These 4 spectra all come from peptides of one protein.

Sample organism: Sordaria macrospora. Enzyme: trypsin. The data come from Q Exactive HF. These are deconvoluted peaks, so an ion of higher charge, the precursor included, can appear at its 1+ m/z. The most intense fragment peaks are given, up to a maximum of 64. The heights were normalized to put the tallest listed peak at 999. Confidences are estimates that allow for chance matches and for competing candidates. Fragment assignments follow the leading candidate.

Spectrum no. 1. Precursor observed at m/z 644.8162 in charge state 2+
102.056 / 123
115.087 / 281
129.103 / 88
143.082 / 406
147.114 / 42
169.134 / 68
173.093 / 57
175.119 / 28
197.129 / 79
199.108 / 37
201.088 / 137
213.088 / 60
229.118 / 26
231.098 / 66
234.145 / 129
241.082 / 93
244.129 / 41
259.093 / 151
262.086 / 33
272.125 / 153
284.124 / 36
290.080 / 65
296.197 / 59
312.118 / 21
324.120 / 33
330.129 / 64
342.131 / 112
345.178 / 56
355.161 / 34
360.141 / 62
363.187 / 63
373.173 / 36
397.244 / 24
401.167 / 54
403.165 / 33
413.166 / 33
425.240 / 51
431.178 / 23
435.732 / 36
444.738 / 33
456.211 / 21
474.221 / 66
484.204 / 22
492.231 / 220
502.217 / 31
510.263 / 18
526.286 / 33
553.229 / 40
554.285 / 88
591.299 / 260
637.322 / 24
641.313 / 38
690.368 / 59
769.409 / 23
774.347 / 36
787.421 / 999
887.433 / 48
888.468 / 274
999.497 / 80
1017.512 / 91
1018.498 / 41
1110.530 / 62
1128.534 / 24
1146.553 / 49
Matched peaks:
y7 787.421
b2 143.082
a2 115.087
y8 888.468
y5 591.299
y4 492.231
b3 272.125
int EE 259.093
int AE 201.088
y2 234.145
imm E 102.056
int EET-H2O 342.131
int EE-H2O 241.082
y9 1017.512
y1-H2O 129.103
int PVVEE 554.285
y9-H2O 999.497
int PV 197.129
int PV-CO 169.134
y4-H2O 474.221
int ET 231.098
int AEE 330.129
y3 363.187
int EET 360.141
int ET-H2O 213.088
y6 690.368
int PVV 296.197
int AE-CO 173.093
y3-H2O 345.178
b4 401.167
int PVVE 425.240
y10 1146.553
y1 147.114
a3 244.129
int PVVEES 641.313
int TP 199.108
a4 373.173
y8-H2O++ 435.732
y8++ 444.738
b5 502.217
int VE 229.118
int TPVV 397.244
y10-H2O 1128.534
int AEET 431.178
y7-H2O 769.409
b5-H2O 484.204
int AEE-H2O 312.118
Peptide call: AAEETPVVEESK
Certainty: 0.99

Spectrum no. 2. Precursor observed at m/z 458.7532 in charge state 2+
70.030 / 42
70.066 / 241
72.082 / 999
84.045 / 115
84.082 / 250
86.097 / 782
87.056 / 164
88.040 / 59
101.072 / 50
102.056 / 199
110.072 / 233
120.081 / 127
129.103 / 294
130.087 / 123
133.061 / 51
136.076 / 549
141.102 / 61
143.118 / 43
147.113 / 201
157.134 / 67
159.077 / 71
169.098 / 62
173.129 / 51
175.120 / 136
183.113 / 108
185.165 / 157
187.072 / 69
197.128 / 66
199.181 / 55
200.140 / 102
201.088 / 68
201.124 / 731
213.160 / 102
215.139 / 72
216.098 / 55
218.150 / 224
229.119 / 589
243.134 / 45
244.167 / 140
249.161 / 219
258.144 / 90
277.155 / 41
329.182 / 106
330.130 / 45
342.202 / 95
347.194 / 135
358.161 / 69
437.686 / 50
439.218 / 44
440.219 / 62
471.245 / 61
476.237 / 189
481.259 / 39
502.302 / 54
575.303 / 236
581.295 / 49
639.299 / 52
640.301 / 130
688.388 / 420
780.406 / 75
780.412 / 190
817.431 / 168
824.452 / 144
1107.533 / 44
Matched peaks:
imm V 72.082
imm L/I 86.097
a2 201.124
b2 229.119
y6 688.388
y1-H2O 129.103
imm K-NH3 84.082
y5 575.303
y2 218.150
y1 147.113
imm E 102.056
y4 476.237
y7 817.431
int IV-CO 185.165
y3 347.194
y1-NH3 130.087
imm E-H2O 84.045
y3-H2O 329.182
y2-H2O 200.140
int IV 213.160
b3 342.202
int EI-CO 215.139
int VEE 358.161
int EA 201.088
int EIVE 471.245
int EEA 330.130
int EI 243.134
Peptide call: VEIVEEAK
Certainty: 0.99

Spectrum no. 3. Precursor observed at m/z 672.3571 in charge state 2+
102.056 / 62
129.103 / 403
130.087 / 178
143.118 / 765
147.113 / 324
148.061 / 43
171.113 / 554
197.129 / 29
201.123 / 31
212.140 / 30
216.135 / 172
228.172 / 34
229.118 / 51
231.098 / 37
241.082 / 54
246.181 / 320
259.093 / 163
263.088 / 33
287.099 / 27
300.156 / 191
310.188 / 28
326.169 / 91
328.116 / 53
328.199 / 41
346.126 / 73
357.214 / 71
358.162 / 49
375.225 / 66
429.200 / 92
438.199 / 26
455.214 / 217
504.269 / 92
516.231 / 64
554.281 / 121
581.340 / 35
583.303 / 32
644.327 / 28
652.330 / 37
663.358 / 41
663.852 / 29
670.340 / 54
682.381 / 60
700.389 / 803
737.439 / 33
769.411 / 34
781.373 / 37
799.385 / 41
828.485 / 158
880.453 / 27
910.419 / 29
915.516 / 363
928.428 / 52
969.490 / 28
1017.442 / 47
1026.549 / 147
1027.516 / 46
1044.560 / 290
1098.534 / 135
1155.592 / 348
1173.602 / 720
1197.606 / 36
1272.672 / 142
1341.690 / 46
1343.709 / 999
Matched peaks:
precursor 1343.709
y6 700.389
a2 143.118
y10 1173.602
b2 171.113
y1-H2O 129.103
y8 915.516
y10-H2O 1155.592
y1 147.113
y2 246.181
y9 1044.560
int PVEE 455.214
b3 300.156
y1-NH3 130.087
int SK 216.135
int EE 259.093
y7 828.485
y9-H2O 1026.549
y11 1272.672
b10 1098.534
int PVEEV 554.281
b4 429.200
y4 504.269
int PVE 326.169
int EES 346.126
y3-H2O 357.214
y3 375.225
b5 516.231
imm E 102.056
y6-H2O 682.381
int EE-H2O 241.082
int EES-H2O 328.116
int VE 229.118
int VEE 358.162
precursor-H2O++ 663.358
int EE-CO 231.098
b11 1197.606
y2-H2O 228.172
int VE-CO 201.123
int PV 197.129
b9 969.490
b6 644.327
Peptide call: AVEESKPVEEVK
Certainty: 0.99

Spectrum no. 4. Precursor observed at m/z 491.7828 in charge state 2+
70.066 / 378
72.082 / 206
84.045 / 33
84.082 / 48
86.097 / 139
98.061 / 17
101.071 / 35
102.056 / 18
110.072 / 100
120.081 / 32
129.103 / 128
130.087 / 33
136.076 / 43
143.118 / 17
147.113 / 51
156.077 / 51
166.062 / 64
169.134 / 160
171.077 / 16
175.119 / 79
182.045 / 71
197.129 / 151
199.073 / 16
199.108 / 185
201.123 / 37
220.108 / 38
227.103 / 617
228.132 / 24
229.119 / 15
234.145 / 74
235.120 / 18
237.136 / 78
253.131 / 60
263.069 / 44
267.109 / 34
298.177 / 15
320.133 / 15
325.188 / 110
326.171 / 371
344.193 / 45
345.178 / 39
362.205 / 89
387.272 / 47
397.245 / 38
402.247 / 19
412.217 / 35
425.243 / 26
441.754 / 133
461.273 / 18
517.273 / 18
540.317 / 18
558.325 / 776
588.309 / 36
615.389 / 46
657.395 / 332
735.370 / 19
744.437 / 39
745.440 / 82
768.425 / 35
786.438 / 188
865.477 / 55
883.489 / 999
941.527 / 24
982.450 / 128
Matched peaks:
y8 883.489
y5 558.325
int PE 227.103
imm P 70.066
b3 326.171
y6 657.395
imm V 72.082
y7 786.438
int PE-CO 199.108
a2 169.134
b2 197.129
y1-H2O 129.103
int PVQ 325.188
y3 362.205
y2 234.145
y8-H2O 865.477
y1 147.113
imm K-NH3 84.082
y3-H2O 344.193
y3-NH3 345.178
a4 397.245
int EV-CO 201.123
imm Q 101.071
y7-H2O 768.425
int PVQS 412.217
y1-NH3 130.087
imm E-H2O 84.045
b4 425.243
int VQ 228.132
y4 461.273
imm E 102.056
y5-H2O 540.317
int EV 229.119
a3 298.177
Peptide call: VPEVPVQSK
Certainty: 0.99

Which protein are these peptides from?
Uncharacterized protein (SMACR_03978, A0A8S9A0S3).

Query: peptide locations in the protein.
VEIVEEAK (307-314), VPEVPVQSK (341-349), AAEETPVVEESK (594-605), AVEESKPVEEVK (727-738).

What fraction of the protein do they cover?
Sequence coverage: 41/1415 residues, 3%.